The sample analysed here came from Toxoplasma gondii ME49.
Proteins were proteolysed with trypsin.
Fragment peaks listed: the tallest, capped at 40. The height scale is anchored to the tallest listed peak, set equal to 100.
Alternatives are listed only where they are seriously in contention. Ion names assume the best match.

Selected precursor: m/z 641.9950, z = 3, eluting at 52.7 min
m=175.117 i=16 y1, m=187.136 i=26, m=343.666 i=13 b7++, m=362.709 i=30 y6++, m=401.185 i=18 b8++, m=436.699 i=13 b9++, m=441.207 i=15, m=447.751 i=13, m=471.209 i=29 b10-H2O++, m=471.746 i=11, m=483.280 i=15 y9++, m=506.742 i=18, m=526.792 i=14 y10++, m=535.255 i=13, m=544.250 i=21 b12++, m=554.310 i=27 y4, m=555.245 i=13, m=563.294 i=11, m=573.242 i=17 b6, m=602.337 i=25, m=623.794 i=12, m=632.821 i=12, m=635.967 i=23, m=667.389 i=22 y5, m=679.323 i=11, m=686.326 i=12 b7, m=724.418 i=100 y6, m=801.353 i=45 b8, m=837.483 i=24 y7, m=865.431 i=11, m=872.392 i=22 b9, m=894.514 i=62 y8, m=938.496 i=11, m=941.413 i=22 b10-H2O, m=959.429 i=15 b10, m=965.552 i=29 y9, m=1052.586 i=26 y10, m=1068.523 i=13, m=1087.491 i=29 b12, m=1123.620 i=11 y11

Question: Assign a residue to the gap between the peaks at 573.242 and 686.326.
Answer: The spacing comes out at 113.084. That corresponds to leucine or isoleucine (L/I), residue mass 113.084.

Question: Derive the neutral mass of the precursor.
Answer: Neutral mass: 1922.963 Da; formula: (m/z − 1.00728) × 3.

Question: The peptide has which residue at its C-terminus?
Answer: That is arginine (R).

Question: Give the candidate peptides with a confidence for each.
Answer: HGGFSSLDASAGLGLLHER
ID confidence: 99%

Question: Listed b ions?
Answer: b6, b7, b8, b9, b10 and b12.